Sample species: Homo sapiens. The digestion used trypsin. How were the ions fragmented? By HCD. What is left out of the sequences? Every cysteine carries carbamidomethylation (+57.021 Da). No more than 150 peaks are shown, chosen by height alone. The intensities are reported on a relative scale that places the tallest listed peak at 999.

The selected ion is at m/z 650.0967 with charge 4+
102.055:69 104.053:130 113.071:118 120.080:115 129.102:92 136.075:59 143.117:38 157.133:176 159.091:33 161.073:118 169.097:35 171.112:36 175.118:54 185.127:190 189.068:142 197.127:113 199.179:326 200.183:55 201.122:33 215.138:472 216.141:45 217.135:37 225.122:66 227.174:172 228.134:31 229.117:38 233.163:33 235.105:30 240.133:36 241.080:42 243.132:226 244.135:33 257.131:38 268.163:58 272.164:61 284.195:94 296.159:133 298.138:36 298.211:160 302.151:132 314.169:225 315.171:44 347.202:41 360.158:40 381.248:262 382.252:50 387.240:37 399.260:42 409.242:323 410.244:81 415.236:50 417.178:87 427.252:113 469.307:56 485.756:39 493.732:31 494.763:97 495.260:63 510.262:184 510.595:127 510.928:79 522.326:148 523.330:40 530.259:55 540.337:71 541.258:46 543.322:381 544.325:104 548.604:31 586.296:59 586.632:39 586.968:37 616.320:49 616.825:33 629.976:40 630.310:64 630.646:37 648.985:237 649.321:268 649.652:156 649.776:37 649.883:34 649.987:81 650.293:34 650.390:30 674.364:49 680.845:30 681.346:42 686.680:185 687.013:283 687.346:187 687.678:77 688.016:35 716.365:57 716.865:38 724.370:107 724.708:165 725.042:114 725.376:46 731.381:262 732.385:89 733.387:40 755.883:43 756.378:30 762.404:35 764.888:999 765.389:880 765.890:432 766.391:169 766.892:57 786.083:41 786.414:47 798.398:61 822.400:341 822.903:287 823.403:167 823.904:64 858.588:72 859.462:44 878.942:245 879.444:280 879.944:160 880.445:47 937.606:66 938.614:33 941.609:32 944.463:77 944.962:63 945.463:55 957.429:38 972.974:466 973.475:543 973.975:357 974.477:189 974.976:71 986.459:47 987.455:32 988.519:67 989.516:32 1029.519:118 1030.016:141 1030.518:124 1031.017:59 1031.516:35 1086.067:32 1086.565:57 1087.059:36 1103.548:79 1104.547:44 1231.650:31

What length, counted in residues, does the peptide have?
24 residues.

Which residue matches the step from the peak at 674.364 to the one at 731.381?
The gap amounts to 57.017; the matching residue is glycine (G) at residue mass 57.021.

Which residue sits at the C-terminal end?
Arginine [R].

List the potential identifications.
ELAILLGMLDPAEKDEKGMPVTAR (firm, 99%)

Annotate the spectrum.
* 764.888 = y14²⁺
* 765.389 = y14²⁺ M+1
* 973.475 = y18²⁺ M+1
* 215.138 = a2
* 972.974 = y18²⁺
* 765.890 = y14²⁺ M+2
* 543.322 = y5
* 973.975 = y18²⁺ M+2
* 822.400 = y15²⁺
* 199.179 = int. IL-CO
* 409.242 = b4-H2O
* 822.903 = y15²⁺ M+1
* 687.013 = y19³⁺ M+1
* 879.444 = y16²⁺ M+1
* 731.381 = y7
* 878.942 = y16²⁺
* 243.132 = b2
* 314.169 = b3
* 185.127 = int. LA
* 974.477 = y18²⁺ M+3
* 687.346 = y19³⁺ M+2
* 686.680 = y19³⁺
* 510.262 = y14³⁺
* 157.133 = int. LA-CO
* 227.174 = int. IL
* 766.391 = y14²⁺ M+3
* 823.403 = y15²⁺ M+2
* 724.708 = y20³⁺ M+1
* 879.944 = y16²⁺ M+2
* 298.211 = int. LAI
* 522.326 = b5-H2O
* 189.068 = int. GM
* 1030.016 = y19²⁺ M+1
* 296.159 = b3-H2O
* 302.151 = int. LGM
* 104.053 = immonium M
* 510.595 = y14³⁺ M+1
* 1030.518 = y19²⁺ M+2
* 161.073 = int. GM-CO
* 1029.519 = y19²⁺
* 725.042 = y20³⁺ M+2
* 427.252 = b4
* 197.127 = int. PV
* 724.370 = y20³⁺
* 544.325 = y5 M+1
* 494.763 = y9²⁺
* 284.195 = int. LLG
* 732.385 = y7 M+1
* 417.178 = int. GMLD
* 410.244 = b4-H2O M+1
* 510.928 = y14³⁺ M+2
* 1103.548 = y10
* 687.678 = y19³⁺ M+3
* 944.463 = y17²⁺
* 540.337 = b5
* 102.055 = a1
* 988.519 = y9
* 225.122 = b2-H2O
* 823.904 = y15²⁺ M+3
* 630.310 = y17³⁺ M+1
* 944.962 = y17²⁺ M+1
* 272.164 = y5²⁺
* 586.296 = y16³⁺
* 1031.017 = y19²⁺ M+3
* 716.365 = y13²⁺
* 1086.565 = y20²⁺ M+1
* 945.463 = y17²⁺ M+2
* 200.183 = int. IL-CO M+1
* 175.118 = y1
* 415.236 = int. LLGM
* 674.364 = y6
* 616.320 = y11²⁺
* 880.445 = y16²⁺ M+3
* 541.258 = int. PAEKD
* 725.376 = y20³⁺ M+3
* 216.141 = a2 M+1
* 1104.547 = y10 M+1
* 315.171 = b3 M+1
* 755.883 = y14-H2O²⁺
* 681.346 = y12²⁺ M+1
* 399.260 = a4
* 347.202 = y3
* 360.158 = int. MLD
* 733.387 = y7 M+2
* 523.330 = b5-H2O M+1
* 629.976 = y17³⁺
* 485.756 = y9-H2O²⁺
* 586.632 = y16³⁺ M+1
* 716.865 = y13²⁺ M+1
* 143.117 = int. LG-CO
* 229.117 = int. LD
* 586.968 = y16³⁺ M+2
* 630.646 = y17³⁺ M+2
* 171.112 = int. LG
* 1087.059 = y20²⁺ M+2
* 298.138 = int. PAE
* 169.097 = int. PA
* 244.135 = b2 M+1
* 616.825 = y11²⁺ M+1
* 201.122 = int. VT
* 989.516 = y9 M+1
* 1086.067 = y20²⁺
* 548.604 = y15³⁺
* 1231.650 = y11
* 680.845 = y12²⁺
* 756.378 = y14-H2O²⁺ M+1

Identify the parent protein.
Peroxiredoxin-6 (PRDX6, P30041), residues 109 to 132.

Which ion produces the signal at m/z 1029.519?
At m/z 1029.519: y19²⁺, corresponding to the last 19 residues (LGMLDPAEKDEKGMPVTAR), charge 2+.